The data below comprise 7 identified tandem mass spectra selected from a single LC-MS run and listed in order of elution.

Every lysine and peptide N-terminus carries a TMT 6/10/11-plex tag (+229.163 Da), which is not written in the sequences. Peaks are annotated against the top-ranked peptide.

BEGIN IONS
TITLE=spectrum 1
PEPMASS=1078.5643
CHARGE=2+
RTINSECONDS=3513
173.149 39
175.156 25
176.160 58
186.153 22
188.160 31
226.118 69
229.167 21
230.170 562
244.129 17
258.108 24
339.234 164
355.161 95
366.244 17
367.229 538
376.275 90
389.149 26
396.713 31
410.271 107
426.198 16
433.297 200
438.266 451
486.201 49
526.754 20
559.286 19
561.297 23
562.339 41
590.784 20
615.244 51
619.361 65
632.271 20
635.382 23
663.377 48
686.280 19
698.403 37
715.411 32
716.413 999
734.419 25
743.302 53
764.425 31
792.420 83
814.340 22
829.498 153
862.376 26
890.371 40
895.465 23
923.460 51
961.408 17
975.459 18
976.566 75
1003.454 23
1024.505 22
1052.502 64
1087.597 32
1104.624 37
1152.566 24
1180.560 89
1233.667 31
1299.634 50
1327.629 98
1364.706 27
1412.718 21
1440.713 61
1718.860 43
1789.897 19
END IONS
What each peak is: 226.12 internal PQ | 230.17 intact tag | 258.11 internal QE | 339.23 a1 | 355.16 internal PQE | 367.23 b1 | 376.28 y1 | 389.15 internal QEM | 410.27 a2 | 426.20 internal APQE | 433.30 y2 | 438.27 b2 | 486.20 internal PQEM | 526.75 b7++ | 562.34 y3 | 590.78 b8++ | 615.24 internal PQEME | 619.36 y4 | 635.38 a4 | 663.38 b4 | 698.40 y5-H2O | 716.41 y5 | 743.30 internal PQEMEQ | 764.43 a5 | 792.42 b5 | 829.50 y6 | 895.47 a6 | 923.46 b6 | 976.57 y7 | 1024.51 a7 | 1052.50 b7 | 1087.60 y8-NH3 | 1104.62 y8 | 1152.57 a8 | 1180.56 b8 | 1233.67 y9 | 1299.63 a9 | 1327.63 b9 | 1364.71 y10 | 1412.72 a10 | 1440.71 b10 | 1718.86 y13 | 1789.90 y14
Candidates:
1. HAPQEMEQFLPGEGK [0.99]
Modified residues: only the fixed ones
Organism: Drosophila melanogaster
Precursor neutral mass: 2155.114 Da

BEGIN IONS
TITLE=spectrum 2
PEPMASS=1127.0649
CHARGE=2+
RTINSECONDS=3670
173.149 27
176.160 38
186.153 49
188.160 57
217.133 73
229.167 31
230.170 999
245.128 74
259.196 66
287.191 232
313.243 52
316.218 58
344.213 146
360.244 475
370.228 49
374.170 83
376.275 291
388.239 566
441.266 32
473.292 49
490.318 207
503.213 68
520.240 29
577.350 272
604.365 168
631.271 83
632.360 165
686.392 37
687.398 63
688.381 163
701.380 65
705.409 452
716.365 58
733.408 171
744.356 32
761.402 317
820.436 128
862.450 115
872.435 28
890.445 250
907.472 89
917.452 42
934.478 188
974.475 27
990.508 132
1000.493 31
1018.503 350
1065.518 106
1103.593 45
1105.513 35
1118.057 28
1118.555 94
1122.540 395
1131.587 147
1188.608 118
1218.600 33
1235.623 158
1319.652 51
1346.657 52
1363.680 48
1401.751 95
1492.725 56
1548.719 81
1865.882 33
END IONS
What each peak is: 217.13 internal PF-CO | 230.17 intact tag | 245.13 internal PF | 259.20 a1 | 287.19 b1 | 360.24 a2 | 370.23 b2-H2O | 374.17 internal PFE | 376.28 y1 | 388.24 b2 | 473.29 y2-NH3 | 490.32 y2 | 503.21 internal PFEE | 577.35 y3 | 604.37 a4 | 631.27 internal PFEEQ | 632.36 b4 | 687.40 y4-H2O | 688.38 y4-NH3 | 705.41 y4 | 733.41 a5 | 744.36 internal PFEEQL | 761.40 b5 | 820.44 y5 | 862.45 a6 | 872.44 b6-H2O | 890.45 b6 | 917.45 y6-NH3 | 934.48 y6 | 990.51 a7 | 1000.49 b7-H2O | 1018.50 b7 | 1065.52 y7 | 1103.59 a8 | 1105.51 y8-NH3 | 1118.06 precursor-H2O++ | 1118.56 precursor-NH3++ | 1122.54 y8 | 1131.59 b8 | 1188.61 b9 | 1218.60 y9-NH3 | 1235.62 y9 | 1319.65 b10 | 1346.66 y10-NH3 | 1363.68 y10 | 1492.73 y11 | 1548.72 b12 | 1865.88 y14
Candidates:
1. GTPFEEQLGMNDQSNK [0.99]
Modified residues: only the fixed ones
Organism: Drosophila melanogaster
Precursor neutral mass: 2252.115 Da

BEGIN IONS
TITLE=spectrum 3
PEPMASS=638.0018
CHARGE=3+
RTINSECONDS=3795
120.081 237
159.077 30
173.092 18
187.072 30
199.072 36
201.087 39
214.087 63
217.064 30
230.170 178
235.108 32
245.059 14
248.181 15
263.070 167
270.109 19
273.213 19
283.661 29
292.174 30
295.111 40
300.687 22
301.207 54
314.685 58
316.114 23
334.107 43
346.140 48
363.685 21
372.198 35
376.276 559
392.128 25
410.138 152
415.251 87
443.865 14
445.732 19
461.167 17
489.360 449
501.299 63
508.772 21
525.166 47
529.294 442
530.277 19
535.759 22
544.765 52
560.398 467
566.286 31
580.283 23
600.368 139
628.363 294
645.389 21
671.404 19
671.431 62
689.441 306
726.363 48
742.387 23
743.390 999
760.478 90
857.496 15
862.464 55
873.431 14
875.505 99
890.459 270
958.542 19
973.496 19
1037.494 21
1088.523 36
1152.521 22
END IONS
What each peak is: 120.08 immonium F | 159.08 internal DA-CO | 173.09 internal AE-CO | 187.07 internal DA | 201.09 internal AE | 230.17 intact tag | 263.07 internal M[+15.9949]D | 273.21 a1 | 295.11 internal FM[+15.9949] | 301.21 b1 | 316.11 internal DAE | 334.11 internal M[+15.9949]DA | 376.28 y1 | 410.14 internal DFM[+15.9949] | 415.25 b2 | 489.36 y2 | 501.30 a3 | 525.17 internal DFM[+15.9949]D | 529.29 b3 | 560.40 y3 | 600.37 a4 | 628.36 b4 | 671.43 y4-H2O | 689.44 y4 | 726.36 b5-NH3 | 743.39 b5 | 760.48 y5 | 857.50 y6-H2O | 862.46 a6 | 873.43 b6-NH3 | 875.51 y6 | 890.46 b6 | 958.54 y7-CH4SO | 973.50 b7-CH4SO | 1037.49 b7 | 1088.52 b8-CH4SO | 1152.52 b8
Candidates:
1. ANNVDFM[+15.9949]DAEALK [0.99]
Modified residues: oxidation on M7
Organism: Drosophila melanogaster
Precursor neutral mass: 1910.984 Da

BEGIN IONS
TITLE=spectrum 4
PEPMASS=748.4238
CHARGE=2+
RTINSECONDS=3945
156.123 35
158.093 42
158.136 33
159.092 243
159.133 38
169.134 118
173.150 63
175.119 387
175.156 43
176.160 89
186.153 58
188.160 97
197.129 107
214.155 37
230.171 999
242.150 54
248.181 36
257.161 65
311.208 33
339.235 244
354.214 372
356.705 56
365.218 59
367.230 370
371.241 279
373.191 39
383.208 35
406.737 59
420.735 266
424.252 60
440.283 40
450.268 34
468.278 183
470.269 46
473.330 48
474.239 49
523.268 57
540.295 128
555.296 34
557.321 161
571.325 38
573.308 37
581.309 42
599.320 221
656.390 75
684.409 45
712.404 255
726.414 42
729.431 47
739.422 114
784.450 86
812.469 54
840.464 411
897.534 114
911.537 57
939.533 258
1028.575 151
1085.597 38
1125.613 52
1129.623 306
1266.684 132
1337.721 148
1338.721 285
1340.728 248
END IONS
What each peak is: 158.09 y1-NH3 | 159.09 immonium W | 169.13 internal PV-CO | 175.12 y1 | 197.13 internal PV | 214.16 internal LQ-CO | 230.17 intact tag | 242.15 internal LQ | 257.16 y2-NH3 | 339.24 a1 | 354.21 y3-NH3 | 367.23 b1 | 371.24 y3 | 373.19 internal MLQ | 383.21 internal VWP | 420.74 b5++ | 440.28 a2 | 450.27 b2-H2O | 468.28 b2 | 470.27 b6++ | 474.24 internal TMLQ | 540.30 y4-NH3 | 557.32 y4 | 571.33 a3 | 581.31 b3-H2O | 599.32 b3 | 656.39 y5 | 684.41 a4 | 712.40 b4 | 739.42 precursor-H2O++ | 784.45 y6 | 812.47 a5 | 840.46 b5 | 897.53 y7 | 911.54 a6 | 939.53 b6 | 1028.58 y8 | 1125.61 b7 | 1129.62 y9
Candidates:
1. HTMLQVWPVR [0.99]
Modified residues: only the fixed ones
Precursor neutral mass: 1494.833 Da

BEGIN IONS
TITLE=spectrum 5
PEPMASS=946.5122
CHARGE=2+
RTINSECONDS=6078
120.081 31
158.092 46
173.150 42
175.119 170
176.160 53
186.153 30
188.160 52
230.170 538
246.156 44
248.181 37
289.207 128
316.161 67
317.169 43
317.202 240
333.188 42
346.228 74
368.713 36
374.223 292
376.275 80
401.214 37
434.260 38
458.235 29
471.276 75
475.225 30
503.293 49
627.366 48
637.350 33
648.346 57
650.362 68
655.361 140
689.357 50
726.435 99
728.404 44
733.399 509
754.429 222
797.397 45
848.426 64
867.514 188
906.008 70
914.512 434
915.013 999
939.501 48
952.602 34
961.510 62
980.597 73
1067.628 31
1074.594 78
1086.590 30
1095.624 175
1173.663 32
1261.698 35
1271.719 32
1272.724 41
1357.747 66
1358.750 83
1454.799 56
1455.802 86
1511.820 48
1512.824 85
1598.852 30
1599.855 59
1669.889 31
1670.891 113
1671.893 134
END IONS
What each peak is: 120.08 immonium F | 158.09 y1-NH3 | 175.12 y1 | 230.17 intact tag | 246.16 y2 | 289.21 a1 | 316.16 y3-NH3 | 317.20 b1 | 333.19 y3 | 346.23 a2 | 374.22 b2 | 471.28 b3 | 503.29 y5 | 627.37 a5 | 637.35 b5-H2O | 650.36 y6 | 655.36 b5 | 726.44 a6 | 733.40 y7-CH4SO | 754.43 b6 | 797.40 y7 | 848.43 y8-CH4SO | 867.51 b7 | 914.51 precursor-CH4SO++ | 952.60 a8 | 961.51 y9-CH4SO | 980.60 b8 | 1067.63 a9 | 1074.59 y10-CH4SO | 1095.62 b9 | 1173.66 y11-CH4SO | 1357.75 y13-CH4SO | 1358.75 y13-CH4SO M+1 | 1454.80 y14-CH4SO | 1455.80 y14-CH4SO M+1 | 1511.82 y15-CH4SO | 1512.82 y15-CH4SO M+1
Candidates:
1. SGPPSVLIDM[+15.9949]FGISAR [0.99]
Modified residues: oxidation on M10
Organism: Drosophila melanogaster
Precursor neutral mass: 1891.010 Da

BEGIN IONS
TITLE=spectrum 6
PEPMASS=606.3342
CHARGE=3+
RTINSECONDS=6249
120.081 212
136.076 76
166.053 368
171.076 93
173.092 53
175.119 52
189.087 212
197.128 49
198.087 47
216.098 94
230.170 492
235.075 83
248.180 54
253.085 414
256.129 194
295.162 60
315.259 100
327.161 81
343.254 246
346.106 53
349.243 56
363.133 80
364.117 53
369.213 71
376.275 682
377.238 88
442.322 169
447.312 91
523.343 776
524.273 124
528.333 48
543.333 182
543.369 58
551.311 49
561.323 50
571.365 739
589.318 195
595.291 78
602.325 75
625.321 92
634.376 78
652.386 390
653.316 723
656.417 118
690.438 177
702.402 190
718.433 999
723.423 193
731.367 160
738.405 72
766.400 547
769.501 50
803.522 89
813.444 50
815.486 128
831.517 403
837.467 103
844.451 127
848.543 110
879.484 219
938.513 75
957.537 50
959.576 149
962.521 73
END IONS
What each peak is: 120.08 immonium F | 230.17 intact tag | 349.24 a1 | 376.28 y1 | 377.24 b1 | 523.34 y2 | 524.27 b2 | 589.32 b3-CH4SO | 625.32 a3 | 634.38 y3-H2O | 652.39 y3 | 653.32 b3 | 702.40 b4-CH4SO | 723.42 y4 | 738.41 a4 | 766.40 b4 | 815.49 b5-CH4SO | 837.47 y5 | 879.48 b5 | 938.51 y6 | 962.52 b6-H2O
Candidates:
1. FM[+15.9949]ELLTNAEFK [0.99]
Modified residues: oxidation on M2
Organism: Drosophila melanogaster
Precursor neutral mass: 1815.981 Da

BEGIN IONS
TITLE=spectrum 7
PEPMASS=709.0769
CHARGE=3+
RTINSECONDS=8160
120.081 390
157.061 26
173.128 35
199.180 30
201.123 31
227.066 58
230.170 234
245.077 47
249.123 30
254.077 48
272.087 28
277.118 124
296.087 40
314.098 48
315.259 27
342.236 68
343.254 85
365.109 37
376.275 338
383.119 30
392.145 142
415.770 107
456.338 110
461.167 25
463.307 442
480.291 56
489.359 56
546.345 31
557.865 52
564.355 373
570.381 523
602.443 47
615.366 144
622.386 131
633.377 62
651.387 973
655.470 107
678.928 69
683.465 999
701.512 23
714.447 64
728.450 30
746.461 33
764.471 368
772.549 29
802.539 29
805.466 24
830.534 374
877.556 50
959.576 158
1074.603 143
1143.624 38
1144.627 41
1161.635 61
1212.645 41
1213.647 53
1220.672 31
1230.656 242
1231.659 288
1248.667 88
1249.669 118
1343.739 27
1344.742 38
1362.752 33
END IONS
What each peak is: 120.08 immonium F | 173.13 internal SL-CO | 201.12 internal SL | 227.07 internal ED-H2O | 230.17 intact tag | 245.08 internal ED | 249.12 internal FE-CO | 277.12 internal FE | 315.26 a1 | 343.25 b1 | 376.28 y1 | 392.15 internal FED | 456.34 b2 | 463.31 y2 | 546.35 y3-H2O | 564.36 y3 | 570.38 b3 | 633.38 y4-H2O | 651.39 y4 | 655.47 a4 | 683.47 b4 | 746.46 y5-H2O | 764.47 y5 | 802.54 a5 | 830.53 b5 | 877.56 y6 | 959.58 b6 | 1074.60 b7 | 1143.62 b8-H2O | 1144.63 b8-H2O M+1 | 1161.64 b8 | 1220.67 a9 | 1230.66 b9-H2O | 1231.66 b9-H2O M+1 | 1248.67 b9 | 1249.67 b9 M+1 | 1343.74 b10-H2O | 1344.74 b10-H2O M+1
Candidates:
1. LLNIFEDSSLISTSK [0.99]
Modified residues: only the fixed ones
Organism: Drosophila melanogaster
Precursor neutral mass: 2124.209 Da

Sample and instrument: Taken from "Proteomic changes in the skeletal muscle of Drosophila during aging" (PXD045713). Species of origin: Drosophila melanogaster. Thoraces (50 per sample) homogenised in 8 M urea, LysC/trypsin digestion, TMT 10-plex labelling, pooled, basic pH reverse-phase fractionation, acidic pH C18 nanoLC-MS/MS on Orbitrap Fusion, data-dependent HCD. Sample conditions: run type: fraction series; strain: w1118; material: thorax (skeletal muscle), male; mixed conditions: age 1 week and 8 weeks; fraction: 11. The digest was prepared with trypsin. Mass spectrometer Orbitrap Fusion, fragmentation HCD.